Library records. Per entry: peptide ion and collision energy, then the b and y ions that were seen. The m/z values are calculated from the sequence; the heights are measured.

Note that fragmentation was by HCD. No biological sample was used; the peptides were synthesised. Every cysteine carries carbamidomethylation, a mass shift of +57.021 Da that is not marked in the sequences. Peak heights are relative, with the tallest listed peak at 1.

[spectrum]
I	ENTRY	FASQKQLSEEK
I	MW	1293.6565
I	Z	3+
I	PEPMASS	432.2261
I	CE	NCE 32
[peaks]
147.113	0.54 y1
219.113	0.56 b2
276.155	0.74 y2
306.145	0.03 b3
405.198	0.14 y3
431.237	0.22 y7^2
434.203	0.02 b4
492.230	1.00 y4
495.267	0.07 y8^2
538.783	0.95 y9^2
562.298	0.02 b5
574.301	0.70 y10^2
605.314	0.77 y5
690.357	0.14 b6
733.373	0.68 y6
861.468	0.87 y7
989.526	0.03 y8

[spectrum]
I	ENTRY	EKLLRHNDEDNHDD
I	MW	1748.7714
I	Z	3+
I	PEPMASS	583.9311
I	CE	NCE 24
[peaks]
249.072	0.16 y2
258.145	0.06 b2
371.229	0.07 b3
500.174	0.16 y4
503.775	0.12 b8^2
555.690	0.08 y9^2
625.810	0.23 b10^2
633.740	0.10 y10^2
682.831	0.11 b11^2
690.282	0.27 y11^2
744.243	0.09 y6
746.824	1.00 y12^2
751.361	0.17 b12^2

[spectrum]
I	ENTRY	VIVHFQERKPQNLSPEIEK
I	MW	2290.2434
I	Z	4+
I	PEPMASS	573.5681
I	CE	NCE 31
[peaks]
147.113	0.17 y1
213.160	0.30 b2
276.155	0.08 y2
308.171	0.06 y5^2
312.228	0.01 b3
351.687	0.02 y6^2
389.239	0.07 y3
427.232	0.01 b7^2
449.287	0.02 b4
518.282	0.03 y4
529.280	0.01 y9^2
559.646	0.03 b14^3
577.806	0.02 y10^2
614.995	0.11 y15^3
615.335	0.37 y5
635.011	0.05 b16^3
660.681	0.49 y16^3
681.886	0.02 b11^2
693.704	1.00 y17^3
702.367	0.16 y6
731.399	0.27 y18^3
738.907	0.04 b12^2
784.426	0.02 y13^2
815.451	0.03 y7
838.965	0.04 b14^2
848.455	0.06 y14^2
853.457	0.02 b7
921.989	0.19 y15^2
929.494	0.02 y8
952.013	0.05 b16^2
990.518	0.02 y16^2

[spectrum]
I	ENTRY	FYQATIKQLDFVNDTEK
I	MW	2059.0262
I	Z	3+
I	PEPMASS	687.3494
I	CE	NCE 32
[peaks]
147.113	0.68 y1
276.155	0.31 y2
311.139	0.85 b2
377.203	0.89 y3
439.198	0.53 b3
492.230	0.69 y4
510.235	0.09 b4
606.273	1.00 y5
668.841	0.47 y11^2
678.353	0.13 b11^2
705.341	0.57 y6
724.366	0.07 b6
725.383	0.09 y12^2
775.907	0.32 y13^2
811.425	0.63 y14^2
852.410	0.77 y7
875.455	0.83 y15^2
956.986	0.13 y16^2
967.437	0.85 y8
980.520	0.13 b8
1080.521	0.55 y9
1208.579	0.48 y10
1336.674	0.15 y11

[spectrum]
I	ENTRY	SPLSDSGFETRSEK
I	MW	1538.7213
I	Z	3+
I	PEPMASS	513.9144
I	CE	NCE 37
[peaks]
147.113	0.30 y1
185.092	0.68 b2
276.155	0.02 y2
298.176	0.18 b3
310.672	0.11 y5^2
363.187	0.10 y3
375.193	0.07 y6^2
385.208	0.02 b4
448.727	0.20 y7^2
477.238	0.25 y8^2
500.235	0.03 b5
519.289	0.15 y4
520.754	0.83 y9^2
578.267	0.35 y10^2
587.267	0.01 b6
620.336	0.76 y5
621.784	1.00 y11^2
644.289	0.02 b7
678.326	0.45 y12^2
749.379	0.79 y6
896.447	0.40 y7
953.469	0.60 y8
1040.501	0.52 y9
1155.528	0.23 y10
1242.560	0.23 y11

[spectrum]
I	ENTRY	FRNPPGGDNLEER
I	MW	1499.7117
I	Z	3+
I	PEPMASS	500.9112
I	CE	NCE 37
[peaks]
175.119	0.24 y1
209.614	0.01 b3^2
258.140	0.04 b4^2
273.648	0.01 y4^2
304.162	0.35 y2
306.666	0.01 b5^2
335.177	0.02 b6^2
363.688	0.01 b7^2
418.220	1.00 b3
421.201	0.02 b8^2
433.204	0.40 y3
478.223	0.01 b9^2
493.731	0.03 y9^2
515.273	0.11 b4
534.765	0.01 b10^2
542.257	0.02 y10^2
546.288	0.19 y4
660.331	0.20 y5
669.347	0.09 b6
677.329	0.01 y12^2
726.368	0.07 b7
775.358	0.04 y6
832.380	0.05 y7
841.395	0.20 b8
889.401	0.20 y8
955.438	0.10 b9
986.454	0.08 y9

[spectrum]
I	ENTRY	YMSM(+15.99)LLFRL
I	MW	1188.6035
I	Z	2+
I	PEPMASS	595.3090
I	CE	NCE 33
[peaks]
132.102	0.11 y1
295.111	0.18 b2
382.143	0.09 b3
435.271	0.34 y3
548.355	0.50 y4
661.440	0.55 y5
808.475	0.15 y6
895.507	1.00 y7
1026.547	0.16 y8

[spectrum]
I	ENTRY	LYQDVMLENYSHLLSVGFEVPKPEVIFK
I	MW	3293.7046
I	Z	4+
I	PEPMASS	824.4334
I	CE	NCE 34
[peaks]
147.113	0.31 y1
277.155	0.44 b2
294.181	0.55 y2
366.718	0.02 y6^2
405.213	0.15 b3
407.265	0.14 y3
430.766	0.04 y7^2
479.292	0.28 y8^2
506.334	0.10 y4
520.240	0.26 b4
528.826	0.13 y9^2
593.348	0.02 y10^2
619.309	0.06 b5
647.040	0.03 y17^3
666.882	0.03 y11^2
695.392	0.09 y12^2
732.429	0.67 y6
744.927	0.04 y13^2
750.349	0.03 b6
768.419	0.04 y20^3
788.443	0.08 y14^2
844.985	0.08 y15^2
849.128	0.08 y22^3
860.524	0.05 y7
887.452	0.03 b23^3
901.527	0.04 y16^2
925.831	0.03 y24^3
957.577	1.00 y8
964.174	0.03 y25^3
970.056	0.06 y17^2
1001.184	0.04 b26^3
1013.572	0.05 y18^2
1056.645	0.13 y9
1095.104	0.03 y19^2
1152.125	0.04 y20^2
1185.688	0.08 y10
1216.647	0.06 y21^2
1332.756	0.03 y11
1389.778	0.16 y12
1575.878	0.06 y14
1719.841	0.04 b14

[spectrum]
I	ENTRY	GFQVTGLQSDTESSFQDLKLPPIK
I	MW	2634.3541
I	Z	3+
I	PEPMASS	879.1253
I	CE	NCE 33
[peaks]
147.113	0.13 y1
205.097	0.17 b2
260.197	0.04 y2
333.156	0.44 b3
357.250	0.13 y3
432.224	0.07 b4
454.302	1.00 y4
533.272	0.03 b5
567.386	0.11 y5
695.481	0.07 y6
703.377	0.04 b7
801.940	0.05 y14^2
808.565	0.09 y7
859.454	0.04 y15^2
923.592	0.06 y8
1051.651	0.06 y9
1052.052	0.08 y19^2
1102.576	0.05 y20^2
1285.751	0.07 y11
1372.783	0.08 y12
1501.826	0.04 y13
1602.874	0.04 y14
1804.933	0.06 y16

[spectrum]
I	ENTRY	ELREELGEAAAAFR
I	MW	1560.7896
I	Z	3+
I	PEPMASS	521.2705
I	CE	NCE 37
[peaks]
175.119	0.33 y1
232.634	0.02 y4^2
243.134	0.02 b2
264.642	0.01 b4^2
268.153	0.02 y5^2
303.672	0.01 y6^2
322.187	0.19 y2
368.193	0.01 y7^2
385.706	0.01 b6^2
393.224	0.54 y3
396.704	0.01 y8^2
399.235	0.07 b3
414.217	0.02 b7^2
464.262	1.00 y4
478.738	0.04 b8^2
514.256	0.01 b9^2
528.278	0.10 b4
535.299	0.78 y5
585.293	0.02 b11^2
606.336	0.50 y6
657.320	0.33 b5
660.339	0.02 y12^2
716.881	0.01 y13^2
735.378	0.07 y7
770.404	0.11 b6
792.400	0.12 y8
827.426	0.25 b7
905.484	0.01 y9
956.468	0.26 b8
1027.505	0.06 b9
1098.543	0.01 b10
1169.580	0.01 b11

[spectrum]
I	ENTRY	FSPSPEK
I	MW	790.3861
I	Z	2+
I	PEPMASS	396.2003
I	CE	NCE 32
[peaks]
147.113	0.36 y1
235.108	0.24 b2
276.155	0.09 y2
279.150	0.34 y5^2
373.208	1.00 y3
460.240	0.40 y4
557.293	0.60 y5
644.325	0.20 y6

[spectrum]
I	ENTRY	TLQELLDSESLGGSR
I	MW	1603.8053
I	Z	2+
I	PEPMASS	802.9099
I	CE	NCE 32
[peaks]
175.119	0.07 y1
215.139	0.25 b2
262.151	0.02 y2
319.172	0.05 y3
343.198	0.19 b3
353.180	0.06 y7^2
376.194	0.22 y4
472.240	0.29 b4
489.278	0.10 y5
576.310	0.28 y6
585.324	0.09 b5
695.844	0.01 y13^2
698.408	0.02 b6
705.353	0.15 y7
792.385	0.66 y8
813.435	0.01 b7
907.412	1.00 y9
1020.496	0.93 y10
1116.542	0.02 b10
1133.580	0.49 y11
1262.622	0.41 y12
1390.681	0.14 y13